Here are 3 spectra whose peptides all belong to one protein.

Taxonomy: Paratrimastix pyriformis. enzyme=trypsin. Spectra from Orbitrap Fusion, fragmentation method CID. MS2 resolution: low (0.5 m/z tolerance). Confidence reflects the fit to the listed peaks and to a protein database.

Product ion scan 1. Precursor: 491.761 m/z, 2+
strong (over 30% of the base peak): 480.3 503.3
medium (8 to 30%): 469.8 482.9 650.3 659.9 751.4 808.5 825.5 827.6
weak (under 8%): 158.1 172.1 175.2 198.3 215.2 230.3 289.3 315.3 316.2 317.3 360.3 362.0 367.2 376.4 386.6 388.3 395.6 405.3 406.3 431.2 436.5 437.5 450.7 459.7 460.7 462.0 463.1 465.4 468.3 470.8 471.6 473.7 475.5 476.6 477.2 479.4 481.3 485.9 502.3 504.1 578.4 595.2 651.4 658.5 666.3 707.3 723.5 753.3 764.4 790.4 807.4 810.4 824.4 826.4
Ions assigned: y4 at 480.3, b3 at 503.3, parent-H2O++ at 482.9, b5 at 751.4, b6 at 808.5, b4 at 650.3, b2 at 388.3, b3 13C at 504.1, y1 at 175.2, y6 at 666.3, y4 13C at 481.3, y1-NH3 at 158.1, y2-NH3 at 215.2, b1 at 317.3, b4 13C at 651.4
Match: [TMT6plex]-SADFTGR
Chance of being right: 0.99

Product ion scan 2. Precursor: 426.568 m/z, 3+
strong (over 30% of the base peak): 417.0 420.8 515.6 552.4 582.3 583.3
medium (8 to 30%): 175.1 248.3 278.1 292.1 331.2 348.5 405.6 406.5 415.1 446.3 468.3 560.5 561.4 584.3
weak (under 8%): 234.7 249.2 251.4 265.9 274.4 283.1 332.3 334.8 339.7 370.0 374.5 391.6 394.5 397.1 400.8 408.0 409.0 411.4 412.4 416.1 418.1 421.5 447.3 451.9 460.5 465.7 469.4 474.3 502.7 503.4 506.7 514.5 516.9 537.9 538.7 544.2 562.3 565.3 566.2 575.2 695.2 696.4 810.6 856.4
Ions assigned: parent-H2O+++ at 420.8, b8++ at 552.4, b3 at 583.3, y7++ at 417.0, y5 at 582.3, y6++ at 348.5, b2 at 446.3, b3++ or y5++ at 292.1, b5++ at 405.6, y4 at 468.3, y1 at 175.1, y3 or b1 at 331.2, b3 13C at 584.3, y7+++ at 278.1, b4 at 696.4, b2 13C at 447.3, y4++ at 234.7, b5 at 810.6, b7++ at 502.7, y4 13C at 469.4
Match: [TMT6plex]-TDHINHGVR
Chance of being right: 0.99

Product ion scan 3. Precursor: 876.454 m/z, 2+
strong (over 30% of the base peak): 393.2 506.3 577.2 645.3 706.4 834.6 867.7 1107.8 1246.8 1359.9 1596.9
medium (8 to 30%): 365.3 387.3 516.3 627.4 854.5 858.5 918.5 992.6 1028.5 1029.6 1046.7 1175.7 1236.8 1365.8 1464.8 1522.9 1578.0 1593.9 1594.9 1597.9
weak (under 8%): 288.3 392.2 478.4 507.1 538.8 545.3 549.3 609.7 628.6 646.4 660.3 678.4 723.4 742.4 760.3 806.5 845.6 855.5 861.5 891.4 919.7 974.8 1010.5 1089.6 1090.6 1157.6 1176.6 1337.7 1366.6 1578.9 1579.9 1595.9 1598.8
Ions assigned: b8 at 1107.8, y5 at 645.3, y11 at 1246.8, b4 at 706.4, parent-H2O++ at 867.7, y12 at 1359.9, b1 at 393.2, b2 at 506.3, b5 at 834.6, b3 at 577.2, b10 at 1365.8, y8 at 918.5, y9-NH3 at 1029.6, y10 at 1175.7, y9 at 1046.7, y4 at 516.3, b9 at 1236.8, b12 at 1578.0, b11 at 1464.8, b7 at 992.6, y3 at 387.3, a1 at 365.3, y5-H2O at 627.4, y9-H2O at 1028.5, a2 at 478.4, b6 at 891.4, y10-H2O at 1157.6, y5 13C at 646.4, a4 at 678.4, y7 at 861.5, y6 at 760.3, a5 at 806.5, y10 13C at 1176.6, b12 13C at 1578.9, b8-H2O at 1089.6, a3 at 549.3, y6-H2O at 742.4, b10 13C at 1366.6, a10 at 1337.7, y2 at 288.3
Match: [TMT6plex]-YLAEQGTDEEVLR
Chance of being right: 0.99

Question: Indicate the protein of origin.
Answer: ATP-dependent RNA helicase RhlE (PAPYR_6451, A0ABQ8UGM7).